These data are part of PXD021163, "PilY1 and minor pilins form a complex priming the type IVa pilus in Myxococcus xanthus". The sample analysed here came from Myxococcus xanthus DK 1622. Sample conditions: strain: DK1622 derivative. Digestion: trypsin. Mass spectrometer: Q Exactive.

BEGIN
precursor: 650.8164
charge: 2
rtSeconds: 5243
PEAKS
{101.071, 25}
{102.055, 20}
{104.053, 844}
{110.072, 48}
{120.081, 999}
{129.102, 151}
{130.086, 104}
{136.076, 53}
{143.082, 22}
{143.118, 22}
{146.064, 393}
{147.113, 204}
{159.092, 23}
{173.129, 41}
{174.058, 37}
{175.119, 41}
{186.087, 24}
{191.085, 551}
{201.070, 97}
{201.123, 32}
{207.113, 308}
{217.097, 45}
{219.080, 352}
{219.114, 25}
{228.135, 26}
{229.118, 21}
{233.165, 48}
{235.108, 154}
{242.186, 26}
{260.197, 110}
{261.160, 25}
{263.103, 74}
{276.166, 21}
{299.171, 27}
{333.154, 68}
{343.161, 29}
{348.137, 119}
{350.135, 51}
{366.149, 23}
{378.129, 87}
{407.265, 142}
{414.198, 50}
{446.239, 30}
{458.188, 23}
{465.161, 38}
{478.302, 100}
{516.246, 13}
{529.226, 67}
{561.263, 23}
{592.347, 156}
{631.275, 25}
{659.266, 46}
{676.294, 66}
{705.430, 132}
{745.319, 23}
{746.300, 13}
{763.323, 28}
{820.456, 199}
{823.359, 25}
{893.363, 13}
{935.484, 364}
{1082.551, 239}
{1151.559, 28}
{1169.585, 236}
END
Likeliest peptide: MSFDDLNAFIK, probability 0.99
Mods: none | Formula: C59H89N13O18S | Calculated monoisotopic mass: 1299.6169 Da | Precursor error: +1.0 ppm | Matched intensity: 85% | Protein match: D-lysine 5,6-aminomutase, beta subunit (kamE, Q1D464) | Protein positions: 91-101 | Organism: Myxococcus xanthus | Residues whose order the peaks leave open: none
Annotated peaks: [(147.113, "y1"), (260.197, "y2"), (407.265, "y3"), (478.302, "y4"), (592.347, "y5"), (705.430, "y6"), (820.456, "y7"), (935.484, "y8"), (1082.551, "y9"), (1169.585, "y10"), (219.080, "b2"), (366.149, "b3"), (129.102, "y1-H2O"), (130.086, "y1-NH3"), (242.186, "y2-H2O"), (201.070, "b2-H2O"), (348.137, "b3-H2O"), (191.085, "a2"), (186.087, "NA internal"), (201.123, "DL-CO internal"), (207.113, "SF-CO internal"), (217.097, "SF-H2O internal"), (219.114, "AF internal"), (228.135, "LN internal"), (229.118, "DL internal"), (233.165, "FI-CO internal"), (235.108, "SF internal"), (261.160, "FI internal"), (263.103, "FD internal"), (299.171, "LNA internal"), (333.154, "NAF internal"), (343.161, "DLN internal"), (350.135, "SFD internal"), (378.129, "FDD internal"), (414.198, "DLNA internal"), (446.239, "LNAF internal"), (458.188, "DDLN internal"), (465.161, "SFDD internal"), (104.053, "immonium M"), (120.081, "immonium F")]